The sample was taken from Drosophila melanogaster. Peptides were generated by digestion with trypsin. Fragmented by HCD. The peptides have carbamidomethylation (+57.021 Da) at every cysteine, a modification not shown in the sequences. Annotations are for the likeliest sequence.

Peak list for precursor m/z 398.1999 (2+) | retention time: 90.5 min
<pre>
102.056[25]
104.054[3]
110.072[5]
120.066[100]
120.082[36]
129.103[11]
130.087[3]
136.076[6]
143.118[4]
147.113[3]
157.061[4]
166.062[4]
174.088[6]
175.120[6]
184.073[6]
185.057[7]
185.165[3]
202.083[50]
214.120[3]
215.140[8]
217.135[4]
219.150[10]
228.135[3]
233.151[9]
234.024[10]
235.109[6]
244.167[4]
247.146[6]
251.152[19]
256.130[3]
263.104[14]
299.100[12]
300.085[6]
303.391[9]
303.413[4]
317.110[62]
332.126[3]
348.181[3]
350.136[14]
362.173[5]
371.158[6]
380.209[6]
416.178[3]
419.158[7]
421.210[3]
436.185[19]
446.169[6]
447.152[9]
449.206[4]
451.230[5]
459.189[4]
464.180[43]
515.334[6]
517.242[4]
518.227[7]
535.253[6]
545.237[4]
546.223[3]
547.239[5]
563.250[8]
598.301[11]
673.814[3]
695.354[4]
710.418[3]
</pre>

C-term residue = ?
The residue is threonine (T).

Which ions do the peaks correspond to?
{"y1": 120.066, "y2": 233.151, "b2": 202.083, "b3": 317.110, "b4": 464.180, "b5": 563.250, "y1-H2O": 102.056, "y2-H2O": 215.140, "b2-H2O": 184.073, "b2-NH3": 185.057, "b3-H2O": 299.100, "b3-NH3": 300.085, "b4-H2O": 446.169, "b4-NH3": 447.152, "b5-H2O": 545.237, "b5-NH3": 546.223, "a2": 174.088, "a4": 436.185, "a5": 535.253, "internal-FV-CO": 219.150, "internal-DF-CO": 235.109, "internal-FV": 247.146, "internal-DF": 263.104, "internal-SDF-H2O": 332.126, "internal-SDF": 350.136, "internal-DFV": 362.173, "internal-SDFV": 449.206, "F immonium": 120.082}

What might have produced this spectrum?
NSDFVIT 0.98

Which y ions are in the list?
y1 and y2.

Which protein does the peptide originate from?
3-hydroxyisobutyrate dehydrogenase, mitochondrial (Hibadh, Q9V8M5), residues 84 to 90; number of other genes with the same peptide: 1.